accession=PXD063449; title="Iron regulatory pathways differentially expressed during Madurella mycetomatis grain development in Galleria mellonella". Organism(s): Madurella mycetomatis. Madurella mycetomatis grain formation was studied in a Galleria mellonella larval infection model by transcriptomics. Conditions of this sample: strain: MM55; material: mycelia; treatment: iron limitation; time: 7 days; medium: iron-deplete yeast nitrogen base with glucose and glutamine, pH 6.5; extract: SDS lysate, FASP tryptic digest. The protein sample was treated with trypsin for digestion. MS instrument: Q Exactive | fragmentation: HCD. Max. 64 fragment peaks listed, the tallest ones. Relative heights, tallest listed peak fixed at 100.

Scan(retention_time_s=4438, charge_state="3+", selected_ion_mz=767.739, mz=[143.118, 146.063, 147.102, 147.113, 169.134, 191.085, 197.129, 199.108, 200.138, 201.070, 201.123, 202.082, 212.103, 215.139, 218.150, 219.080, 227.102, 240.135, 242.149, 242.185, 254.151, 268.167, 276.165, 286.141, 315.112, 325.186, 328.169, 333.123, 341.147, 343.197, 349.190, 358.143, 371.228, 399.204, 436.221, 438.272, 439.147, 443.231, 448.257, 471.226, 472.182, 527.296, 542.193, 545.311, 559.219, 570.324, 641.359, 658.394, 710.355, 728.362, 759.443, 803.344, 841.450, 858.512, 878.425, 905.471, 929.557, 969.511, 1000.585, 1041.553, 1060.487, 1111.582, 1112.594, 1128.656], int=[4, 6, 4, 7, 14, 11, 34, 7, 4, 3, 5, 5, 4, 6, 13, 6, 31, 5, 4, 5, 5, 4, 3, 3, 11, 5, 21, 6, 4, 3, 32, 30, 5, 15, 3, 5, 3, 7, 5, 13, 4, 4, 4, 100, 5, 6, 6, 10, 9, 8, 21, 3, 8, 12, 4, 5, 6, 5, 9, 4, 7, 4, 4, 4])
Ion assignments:
m/z 147.11: y1 +K
m/z 218.15: y2 +A
m/z 349.19: y3 +M
m/z 448.26: y4 +V
m/z 545.31: y5 +P
m/z 658.39: y6 +I
m/z 759.44: y7 +T
m/z 858.51: y8 +V
m/z 929.56: y9 +A
m/z 1000.59: y10 +A
m/z 219.08: b2 +MS
m/z 333.12: b3 +N
m/z 559.22: b5 +PE
m/z 803.34: b7 +MI
m/z 1060.49: b9 +KE
m/z 200.14: y2-H2O
m/z 201.12: y2-NH3
m/z 201.07: b2-H2O
m/z 315.11: b3-H2O
m/z 542.19: b5-NH3
m/z 191.09: a2
m/z 169.13: int(PV-CO)
m/z 197.13: int(PV)
m/z 199.11: int(PE-CO)
m/z 202.08: int(SN)
m/z 212.10: int(NP)
m/z 215.14: int(TI)
m/z 227.10: int(PE)
m/z 242.15: int(IQ)
m/z 242.19: int(IK)
m/z 328.17: int(PVM)
m/z 341.15: int(NPE)
m/z 343.20: int(AAVT)
m/z 358.14: int(PEM)
m/z 371.23: int(IKE)
m/z 399.20: int(PVMA)
m/z 471.23: int(PEMI)
m/z 728.36: int(PEMIKE)
First choice: MSNPEMIKEIQAAVTIPVMAK (99%)
Modified residues: none
Elemental formula: C100H173N25O30S3
Calculated monoisotopic mass: 2300.1942 Da
Intensity explained: 80%
Cleavages seen: 15 of 20
Protein: pyridoxal 5'-phosphate synthase (glutamine hydrolyzing) (MMYC01_203934, A0A175WCW2)
Residues: 72-92
Protein's organism: Madurella mycetomatis
Observed mass: 2300.195 Da
Residues whose order the peaks leave open: M1-S2, P4-E5, M6-I7, K8-E9, I10-Q11